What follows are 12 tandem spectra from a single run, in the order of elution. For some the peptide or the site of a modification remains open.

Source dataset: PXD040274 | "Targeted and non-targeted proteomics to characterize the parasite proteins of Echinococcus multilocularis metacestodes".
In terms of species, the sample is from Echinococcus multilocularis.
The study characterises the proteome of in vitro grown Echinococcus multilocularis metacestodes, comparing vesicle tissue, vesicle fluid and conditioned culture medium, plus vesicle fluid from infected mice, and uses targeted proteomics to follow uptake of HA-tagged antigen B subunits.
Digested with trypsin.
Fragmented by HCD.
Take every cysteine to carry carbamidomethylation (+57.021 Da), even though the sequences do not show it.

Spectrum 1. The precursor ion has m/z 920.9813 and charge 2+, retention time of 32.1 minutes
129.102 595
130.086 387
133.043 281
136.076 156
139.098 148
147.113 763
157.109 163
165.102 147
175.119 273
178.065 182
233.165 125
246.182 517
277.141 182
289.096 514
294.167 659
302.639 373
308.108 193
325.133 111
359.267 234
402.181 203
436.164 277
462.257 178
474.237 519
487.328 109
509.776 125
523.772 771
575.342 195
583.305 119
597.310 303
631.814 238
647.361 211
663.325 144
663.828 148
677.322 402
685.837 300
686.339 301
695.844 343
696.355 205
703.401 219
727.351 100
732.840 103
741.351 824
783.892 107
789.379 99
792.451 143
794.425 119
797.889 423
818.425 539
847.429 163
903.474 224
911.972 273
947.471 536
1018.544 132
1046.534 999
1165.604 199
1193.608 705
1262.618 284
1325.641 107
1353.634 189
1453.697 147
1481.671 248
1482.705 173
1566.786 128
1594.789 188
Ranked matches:
1) RHPALQDEVFCQLVK as its M+1 isotope: 99%
Modifications: only the fixed ones
Elemental formula: C81H130N24O23S
Bond coverage: 12 of 14
Protein's organism: Echinococcus multilocularis
Residues whose order the peaks leave open: R1-H2, P3-A4
Matched peaks: y1 (147.11), y2 (246.18), y3 (359.27), y4 (487.33), y5 (647.36), y6 (794.43), b2 (294.17), b4 (462.26), b5 (575.34), b6 (703.40), b7 (818.43), b8 (947.47), b8++ (474.24), b9 (1046.53), b9++ (523.77), b10 (1193.61), b10++ (597.31), b11 (1353.63), b11++ (677.32), b12++ (741.35), b13 (1594.79), b13++ (797.89), b14++ (847.43), y1-H2O (129.10), y1-NH3 (130.09), b2-NH3 (277.14), b12-NH3++ (732.84), b13-NH3++ (789.38), a9 (1018.54), a10 (1165.60), a11 (1325.64), a13 (1566.79), precursor-NH3++ (911.97), internal CQ (289.10), internal FC (308.11), internal CQL (402.18), internal FCQ (436.16), immonium C(cam) (133.04)

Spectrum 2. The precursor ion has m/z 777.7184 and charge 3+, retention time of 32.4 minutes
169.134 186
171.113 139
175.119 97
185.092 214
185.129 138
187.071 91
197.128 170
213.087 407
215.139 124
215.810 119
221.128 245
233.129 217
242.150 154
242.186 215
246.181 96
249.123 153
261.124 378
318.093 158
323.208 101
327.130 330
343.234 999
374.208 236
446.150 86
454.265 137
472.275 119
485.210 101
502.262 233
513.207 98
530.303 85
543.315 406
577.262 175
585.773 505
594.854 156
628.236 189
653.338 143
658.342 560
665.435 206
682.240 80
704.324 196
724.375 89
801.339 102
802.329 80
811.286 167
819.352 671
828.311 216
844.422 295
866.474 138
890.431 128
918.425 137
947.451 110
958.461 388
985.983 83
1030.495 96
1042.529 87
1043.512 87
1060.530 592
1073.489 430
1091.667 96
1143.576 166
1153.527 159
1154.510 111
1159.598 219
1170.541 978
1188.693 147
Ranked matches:
1) IKPYLQSDDVPDNWDAEPVK as its M+2 isotope: 99%
Modifications: none
Elemental formula: C105H157N25O35
Bond coverage: 11 of 19
Protein's organism: Echinococcus multilocularis
Residues whose order the peaks leave open: I1-K2, P3-D9, V19-K20
Matched peaks: y2 (246.18), y3 (343.23), y4 (472.28), y5 (543.32), y6 (658.34), y7 (844.42), y8 (958.46), y9 (1073.49), y10 (1170.54), y10++ (585.77), b2 (242.19), b9 (1060.53), b10 (1159.60), y4-H2O (454.27), y10-NH3++ (577.26), b9-H2O (1042.53), b9-NH3 (1043.51), internal VP-CO (169.13), internal PD-CO (185.09), internal DA (187.07), internal VP (197.13), internal PD (213.09), internal PY-CO (233.13), internal LQ (242.15), internal PY (261.12), internal SDD (318.09), internal PDN (327.13), internal PYL (374.21), internal QSDD (446.15), internal PYLQ (502.26), internal PDNW (513.21), internal PDNWD (628.24), internal PYLQSD (704.32)

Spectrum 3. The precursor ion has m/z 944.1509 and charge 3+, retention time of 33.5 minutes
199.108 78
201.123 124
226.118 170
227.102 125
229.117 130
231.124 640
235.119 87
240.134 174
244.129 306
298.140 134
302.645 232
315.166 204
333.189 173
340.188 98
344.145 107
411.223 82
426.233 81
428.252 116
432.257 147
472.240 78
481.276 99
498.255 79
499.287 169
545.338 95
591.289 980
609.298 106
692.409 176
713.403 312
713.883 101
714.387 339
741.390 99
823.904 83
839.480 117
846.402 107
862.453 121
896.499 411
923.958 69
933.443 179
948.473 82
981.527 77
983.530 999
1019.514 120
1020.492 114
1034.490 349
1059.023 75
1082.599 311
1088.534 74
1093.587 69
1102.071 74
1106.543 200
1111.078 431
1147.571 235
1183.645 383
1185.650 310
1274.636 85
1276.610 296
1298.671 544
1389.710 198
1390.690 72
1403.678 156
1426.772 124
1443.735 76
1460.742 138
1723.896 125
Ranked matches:
1) VEDKHPELASPAEKDTVSGFFIVGTR as its M+1 isotope: 99%
Modifications: none
Elemental formula: C126H197N33O41
Bond coverage: 19 of 25
Protein's organism: Echinococcus multilocularis
Residues whose order the peaks leave open: V1-E2, P6-L8, P11-A12, G24-R26
Matched peaks: y3 (333.19), y4 (432.26), y5 (545.34), y6 (692.41), y7 (839.48), y8 (896.50), y9 (983.53), y10 (1082.60), y11 (1183.65), y12 (1298.67), y13 (1426.77), y13++ (713.88), y16 (1723.90), y16++ (862.45), y21++ (1111.08), b2 (229.12), b3 (344.15), b4 (472.24), b5 (609.30), b8 (948.47), b9 (1019.51), b10 (1106.54), b12 (1274.64), b13 (1403.68), b15++ (823.90), b17++ (923.96), y21-H2O++ (1102.07), b5-H2O (591.29), b10-H2O (1088.53), a2 (201.12), internal PE-CO (199.11), internal PE (227.10), internal HP (235.12), internal DK (244.13), internal PAE (298.14), internal PEL (340.19), internal PELA (411.22), internal PAEK (426.23), internal PELAS (498.26), y13++ isotope (714.39)

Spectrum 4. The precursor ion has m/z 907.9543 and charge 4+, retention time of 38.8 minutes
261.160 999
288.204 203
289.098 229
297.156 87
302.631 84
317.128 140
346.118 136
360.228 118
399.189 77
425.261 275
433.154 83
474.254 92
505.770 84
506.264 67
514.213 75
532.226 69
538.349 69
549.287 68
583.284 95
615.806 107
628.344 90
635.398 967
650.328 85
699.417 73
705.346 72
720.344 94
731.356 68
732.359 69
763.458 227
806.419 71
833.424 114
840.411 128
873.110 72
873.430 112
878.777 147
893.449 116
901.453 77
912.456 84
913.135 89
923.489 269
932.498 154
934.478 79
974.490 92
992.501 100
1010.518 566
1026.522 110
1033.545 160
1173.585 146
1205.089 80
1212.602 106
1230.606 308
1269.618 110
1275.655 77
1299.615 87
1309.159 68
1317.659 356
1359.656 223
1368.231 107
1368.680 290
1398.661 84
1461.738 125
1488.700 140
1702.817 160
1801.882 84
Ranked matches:
1) FLVGCQSVTPNGSQVHLVTLEEGYSCQPLHLR as its M+3 isotope: 50%
2) FLVGCQSVTPN[+0.9840]GSQVHLVTLEEGYSCQPLHLR as its M+2 isotope: 40%
3) FLVGCQSVTPNGSQ[+0.9840]VHLVTLEEGYSCQPLHLR as its M+2 isotope: 10%
Deamidation and a 13C precursor both add about 1 Da.
Protein's organism: Echinococcus multilocularis
Matched peaks for the first candidate: y2 (288.20), y3 (425.26), y4 (538.35), y5 (635.40), y6 (763.46), y7 (923.49), y8 (1010.52), y8++ (505.77), y9 (1173.59), y10 (1230.61), y10++ (615.81), y11 (1359.66), y12 (1488.70), y14 (1702.82), y15 (1801.88), y15++ (901.45), y17++ (1026.52), y23++ (1317.66), y23+++ (878.78), y24+++ (912.46), y26+++ (974.49), b2 (261.16), b3 (360.23), b6 (705.35), y10-H2O (1212.60), y23-NH3++ (1309.16), b8-H2O (873.43), internal CQ (289.10), internal VGC (317.13), internal GCQ (346.12), internal GCQS (433.15), internal PNGSQV (583.28)

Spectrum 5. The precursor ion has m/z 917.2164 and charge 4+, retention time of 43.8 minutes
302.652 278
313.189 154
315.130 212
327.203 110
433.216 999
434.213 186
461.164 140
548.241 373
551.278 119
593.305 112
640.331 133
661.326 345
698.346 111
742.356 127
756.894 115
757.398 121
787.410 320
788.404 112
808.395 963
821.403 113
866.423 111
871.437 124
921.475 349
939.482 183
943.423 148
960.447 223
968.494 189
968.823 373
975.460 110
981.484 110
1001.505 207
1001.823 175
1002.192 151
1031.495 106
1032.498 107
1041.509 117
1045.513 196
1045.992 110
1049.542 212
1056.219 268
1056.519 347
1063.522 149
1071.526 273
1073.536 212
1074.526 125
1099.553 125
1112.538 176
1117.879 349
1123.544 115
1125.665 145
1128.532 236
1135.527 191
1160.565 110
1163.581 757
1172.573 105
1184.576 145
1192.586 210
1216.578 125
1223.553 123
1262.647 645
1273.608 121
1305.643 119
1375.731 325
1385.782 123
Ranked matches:
1) LAQGEYVSPERVEMIYAQSHLVNQIFLDGNSR as its M+2 isotope: 98%
Modifications: none
Elemental formula: C161H251N45O51S
Bond coverage: 17 of 31
Protein's organism: Echinococcus multilocularis
Residues whose order the peaks leave open: L1-A2, G4-Y6, P9-E10, R11-I15, Y16-S19, G29-R32
Matched peaks: y4 (433.22), y5 (548.24), y6 (661.33), y7 (808.40), y8 (921.48), y9 (1049.54), y10 (1163.58), y11 (1262.65), y12 (1375.73), y13++ (756.89), y17++ (981.48), y24+++ (939.48), y25+++ (968.49), y26+++ (1001.51), y29+++ (1117.88), y30+++ (1160.57), b3 (313.19), b10 (1074.53), b26+++ (1001.82), y9-NH3 (1032.50), b10-H2O (1056.52), b17-NH3++ (960.45), b21-H2O++ (1192.59), internal QGE (315.13), internal LVN (327.20), internal PERVEM (742.36), y13++ isotope (757.40), y25+++ isotope (968.82)

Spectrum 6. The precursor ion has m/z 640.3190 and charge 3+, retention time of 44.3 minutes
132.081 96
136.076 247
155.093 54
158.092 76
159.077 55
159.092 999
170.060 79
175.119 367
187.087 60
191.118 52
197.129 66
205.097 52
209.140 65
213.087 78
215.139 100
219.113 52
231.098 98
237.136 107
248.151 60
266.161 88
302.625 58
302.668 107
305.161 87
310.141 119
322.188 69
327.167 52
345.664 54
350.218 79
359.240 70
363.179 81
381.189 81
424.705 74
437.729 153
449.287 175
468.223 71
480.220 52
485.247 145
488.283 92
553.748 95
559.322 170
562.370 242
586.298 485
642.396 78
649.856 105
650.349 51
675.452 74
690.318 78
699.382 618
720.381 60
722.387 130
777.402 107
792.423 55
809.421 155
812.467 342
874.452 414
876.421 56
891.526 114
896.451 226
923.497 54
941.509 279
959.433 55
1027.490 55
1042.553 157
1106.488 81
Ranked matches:
1) HKDPPDWTEILTYFR as its M+1 isotope: 99%
Modifications: none
Elemental formula: C90H128N22O25
Bond coverage: 11 of 14
Protein's organism: Echinococcus multilocularis
Residues whose order the peaks leave open: H1-K2, P4-D6
Matched peaks: y1 (175.12), y2 (322.19), y3 (485.25), y4 (586.30), y5 (699.38), y6 (812.47), y7 (941.51), y8 (1042.55), b2 (266.16), b3 (381.19), b6 (690.32), b6++ (345.66), b9 (1106.49), b9++ (553.75), y1-NH3 (158.09), y2-NH3 (305.16), y3-NH3 (468.22), y7-H2O (923.50), b2-H2O (248.15), b3-H2O (363.18), b8-H2O (959.43), b8-H2O++ (480.22), internal LT-H2O (197.13), internal DP (213.09), internal LT (215.14), internal TE (231.10), internal DPP (310.14), immonium Y (136.08), immonium W (159.09)

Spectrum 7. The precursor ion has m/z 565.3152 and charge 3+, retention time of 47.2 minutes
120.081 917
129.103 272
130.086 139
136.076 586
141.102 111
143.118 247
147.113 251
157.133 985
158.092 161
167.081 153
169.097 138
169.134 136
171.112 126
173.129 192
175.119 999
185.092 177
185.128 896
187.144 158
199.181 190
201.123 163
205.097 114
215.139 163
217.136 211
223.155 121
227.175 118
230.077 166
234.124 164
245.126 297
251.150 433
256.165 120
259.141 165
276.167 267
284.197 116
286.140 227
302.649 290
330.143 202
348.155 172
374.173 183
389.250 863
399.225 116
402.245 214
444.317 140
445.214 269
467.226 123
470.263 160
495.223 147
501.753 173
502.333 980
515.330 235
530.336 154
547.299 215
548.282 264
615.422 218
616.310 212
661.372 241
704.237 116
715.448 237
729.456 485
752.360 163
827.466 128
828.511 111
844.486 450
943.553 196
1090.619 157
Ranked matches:
1) ALAPSYFVDNLLLTR as its M+1 isotope: 99%
Modifications: none
Elemental formula: C79H125N19O22
Bond coverage: 11 of 14
Protein's organism: Echinococcus multilocularis
Residues whose order the peaks leave open: A1-L2, P4-Y6
Matched peaks: y1 (175.12), y2 (276.17), y3 (389.25), y4 (502.33), y5 (615.42), y6 (729.46), y7 (844.49), y8 (943.55), y9 (1090.62), b2 (185.13), b3 (256.17), y1-NH3 (158.09), y2-NH3 (259.14), y7-NH3 (827.47), a2 (157.13), internal AP-CO (141.10), internal PS-H2O (167.08), internal AP (169.10), internal PS (185.09), internal LT-CO (187.14), internal LL-CO (199.18), internal LT (215.14), internal LL (227.18), internal DN (230.08), internal PSY-H2O (330.14), internal PSY (348.16), internal PSYF (495.22), immonium F (120.08), immonium Y (136.08)

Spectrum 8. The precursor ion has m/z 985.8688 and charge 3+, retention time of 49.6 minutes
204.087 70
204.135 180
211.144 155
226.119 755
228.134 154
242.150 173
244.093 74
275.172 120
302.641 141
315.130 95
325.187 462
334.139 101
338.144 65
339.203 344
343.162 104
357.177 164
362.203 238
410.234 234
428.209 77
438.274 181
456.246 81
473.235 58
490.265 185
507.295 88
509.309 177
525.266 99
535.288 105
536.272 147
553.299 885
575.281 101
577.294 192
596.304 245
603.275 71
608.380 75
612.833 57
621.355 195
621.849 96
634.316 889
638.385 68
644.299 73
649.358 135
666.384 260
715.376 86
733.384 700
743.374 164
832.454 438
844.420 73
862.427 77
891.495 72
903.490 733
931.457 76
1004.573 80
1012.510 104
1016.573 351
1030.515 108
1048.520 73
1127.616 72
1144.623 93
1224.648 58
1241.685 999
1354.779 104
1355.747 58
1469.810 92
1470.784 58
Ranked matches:
1) LQDAFSSLSVPLNLDLPQIAVVGSQSAGK as its M+1 isotope: 98%
Modifications: none
Elemental formula: C131H216N34O43
Bond coverage: 17 of 28
Protein's organism: Echinococcus multilocularis
Residues whose order the peaks leave open: L1-Q2, A4-F5, S6-L8, S9-D15, G28-K29
Matched peaks: y2 (204.14), y3 (275.17), y4 (362.20), y5 (490.27), y6 (577.29), y7 (634.32), y8 (733.38), y9 (832.45), y10 (903.49), y11 (1016.57), y12 (1144.62), y13 (1241.69), y14 (1354.78), b2 (242.15), b3 (357.18), b5 (575.28), b8 (862.43), y5-NH3 (473.24), y8-H2O (715.38), y12-NH3 (1127.62), y13-NH3 (1224.65), y13-NH3++ (612.83), b6-H2O (644.30), b8-H2O (844.42), b9-H2O (931.46), b10-H2O (1030.52), internal PL (211.14), internal PQ (226.12), internal LN (228.13), internal QD (244.09), internal QDA (315.13), internal PLN (325.19), internal DAF (334.14), internal LPQ (339.20), internal NLD (343.16), internal PLNL (438.27), internal LNLD (456.25), internal PQIAV (509.31), internal PLNLD (553.30), internal PQIAVV (608.38), internal PLNLDL (666.38)

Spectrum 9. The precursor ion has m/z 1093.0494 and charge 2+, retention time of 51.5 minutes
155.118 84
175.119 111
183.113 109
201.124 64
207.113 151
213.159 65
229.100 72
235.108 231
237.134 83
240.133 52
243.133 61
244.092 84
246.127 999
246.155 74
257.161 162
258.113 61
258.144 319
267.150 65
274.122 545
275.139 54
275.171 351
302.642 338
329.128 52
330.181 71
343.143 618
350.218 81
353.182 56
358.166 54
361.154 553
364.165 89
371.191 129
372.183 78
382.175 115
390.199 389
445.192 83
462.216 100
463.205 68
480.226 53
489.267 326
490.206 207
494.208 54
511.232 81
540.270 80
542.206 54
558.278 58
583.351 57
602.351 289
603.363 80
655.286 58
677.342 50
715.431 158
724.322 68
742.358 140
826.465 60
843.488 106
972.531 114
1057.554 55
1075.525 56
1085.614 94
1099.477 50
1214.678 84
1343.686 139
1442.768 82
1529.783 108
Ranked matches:
1) CLSFFSVEEIEQLLVDQK as its M+1 isotope: 99%
Modifications: only the fixed ones
Elemental formula: C98H154N22O32S
Bond coverage: 14 of 17
Protein's organism: Echinococcus multilocularis
Residues whose order the peaks leave open: C1-L2, Q17-K18
Matched peaks: y2 (275.17), y3 (390.20), y4 (489.27), y5 (602.35), y6 (715.43), y7 (843.49), y8 (972.53), y9 (1085.61), y10 (1214.68), y11 (1343.69), y12 (1442.77), y13 (1529.78), b2 (274.12), b3 (361.15), b5 (655.29), b9 (1099.48), y2-H2O (257.16), y2-NH3 (258.14), y3-H2O (372.18), y7-NH3 (826.47), b3-H2O (343.14), b4-H2O (490.21), b6-H2O (724.32), a2 (246.13), internal LS-H2O (183.11), internal LS (201.12), internal SF-CO (207.11), internal LV (213.16), internal SF (235.11), internal EI (243.13), internal DQ (244.09), internal IEQ-H2O (353.18), internal SFF-H2O (364.17), internal IEQ (371.19), internal SFF (382.18), internal SVEE (445.19)

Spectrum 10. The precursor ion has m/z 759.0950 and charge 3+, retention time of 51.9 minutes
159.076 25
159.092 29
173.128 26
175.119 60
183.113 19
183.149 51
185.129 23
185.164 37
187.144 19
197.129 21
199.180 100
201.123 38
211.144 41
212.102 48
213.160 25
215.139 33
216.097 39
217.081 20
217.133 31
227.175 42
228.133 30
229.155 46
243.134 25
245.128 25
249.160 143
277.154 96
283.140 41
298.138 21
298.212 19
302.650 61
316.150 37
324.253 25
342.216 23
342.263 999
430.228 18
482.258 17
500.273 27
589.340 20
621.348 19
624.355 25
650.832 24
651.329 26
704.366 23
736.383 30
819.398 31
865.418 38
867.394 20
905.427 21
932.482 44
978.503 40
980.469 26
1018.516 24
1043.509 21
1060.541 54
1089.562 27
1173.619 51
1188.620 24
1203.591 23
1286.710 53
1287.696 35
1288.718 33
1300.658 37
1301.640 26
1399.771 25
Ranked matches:
1) LYVSEVLAILLQLDDANKTR as its M+1 isotope: 99%
Modifications: none
Elemental formula: C102H172N26O32
Bond coverage: 10 of 19
Protein's organism: Echinococcus multilocularis
Residues whose order the peaks leave open: L1-Y2, V3-A8, A16-T19
Matched peaks: y1 (175.12), y5 (589.34), y6 (704.37), y7 (819.40), y8 (932.48), y9 (1060.54), y10 (1173.62), y11 (1286.71), y12 (1399.77), b2 (277.15), y9-NH3 (1043.51), a2 (249.16)

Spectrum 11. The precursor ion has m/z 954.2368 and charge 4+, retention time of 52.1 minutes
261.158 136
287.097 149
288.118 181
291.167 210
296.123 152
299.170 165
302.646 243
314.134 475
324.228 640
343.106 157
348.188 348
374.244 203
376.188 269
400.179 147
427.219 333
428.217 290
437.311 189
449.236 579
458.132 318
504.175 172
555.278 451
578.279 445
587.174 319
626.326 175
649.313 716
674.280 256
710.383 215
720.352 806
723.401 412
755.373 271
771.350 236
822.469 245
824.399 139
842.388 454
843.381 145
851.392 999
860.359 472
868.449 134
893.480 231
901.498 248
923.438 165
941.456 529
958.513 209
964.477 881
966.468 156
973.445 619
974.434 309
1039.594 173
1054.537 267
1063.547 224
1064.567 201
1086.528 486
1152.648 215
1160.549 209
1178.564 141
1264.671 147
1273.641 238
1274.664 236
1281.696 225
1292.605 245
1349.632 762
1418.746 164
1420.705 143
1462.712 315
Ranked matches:
1) AVQEMDWILPTDIQSEAVPLILGGGDVLMAAETGSGK as its M+2 isotope: 98%
Modifications: none
Elemental formula: C167H271N41O56S2
Bond coverage: 20 of 36
Protein's organism: Echinococcus multilocularis
Residues whose order the peaks leave open: A1-Q3, M5-D6, P10-V18, P19-I21, S35-K37
Matched peaks: y3 (291.17), y4 (348.19), y5 (449.24), y6 (578.28), y7 (649.31), y8 (720.35), y9 (851.39), y10 (964.48), y11 (1063.55), y12 (1178.56), y14 (1292.61), y15 (1349.63), y16 (1462.71), y19++ (893.48), b3 (299.17), b4 (428.22), b6 (674.28), b7 (860.36), b8 (973.45), b9 (1086.53), y12-H2O (1160.55), internal GGGD (287.10), internal SEA (288.12), internal PTD-H2O (296.12), internal PTD (314.13), internal ILP (324.23), internal LPTD (427.22), internal PLIL (437.31), internal QEMD (504.18), internal PTDIQ (555.28)

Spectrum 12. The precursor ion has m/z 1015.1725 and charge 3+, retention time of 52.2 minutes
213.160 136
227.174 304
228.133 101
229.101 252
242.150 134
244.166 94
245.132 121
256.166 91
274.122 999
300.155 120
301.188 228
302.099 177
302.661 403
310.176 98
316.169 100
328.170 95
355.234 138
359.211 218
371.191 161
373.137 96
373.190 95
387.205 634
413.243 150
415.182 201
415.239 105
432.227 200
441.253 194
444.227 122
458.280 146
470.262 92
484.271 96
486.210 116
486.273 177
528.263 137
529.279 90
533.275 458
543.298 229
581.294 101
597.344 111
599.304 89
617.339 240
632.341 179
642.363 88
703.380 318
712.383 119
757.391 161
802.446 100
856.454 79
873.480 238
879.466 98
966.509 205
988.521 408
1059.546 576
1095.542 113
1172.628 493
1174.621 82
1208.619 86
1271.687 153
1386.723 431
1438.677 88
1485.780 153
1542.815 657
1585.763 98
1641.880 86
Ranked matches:
1) ALIDGEILLLNMCFDDIESYVGHIYK as its M+2 isotope: 85%
2) anything else: 15%
Modifications: only the fixed ones
Elemental formula: C138H213N31O42S2
Bond coverage: 12 of 25
Protein's organism: Echinococcus multilocularis
Residues whose order the peaks leave open: A1-D4, L8-C13, Y20-V21, G22-I24, Y25-K26
Matched peaks: y2 (310.18), y5 (617.34), y7 (879.47), y8 (966.51), y9 (1095.54), y10 (1208.62), y12 (1438.68), y13 (1585.76), b4 (413.24), b5 (470.26), b6 (599.30), b7 (712.38), y4-NH3 (543.30), b6-H2O (581.29)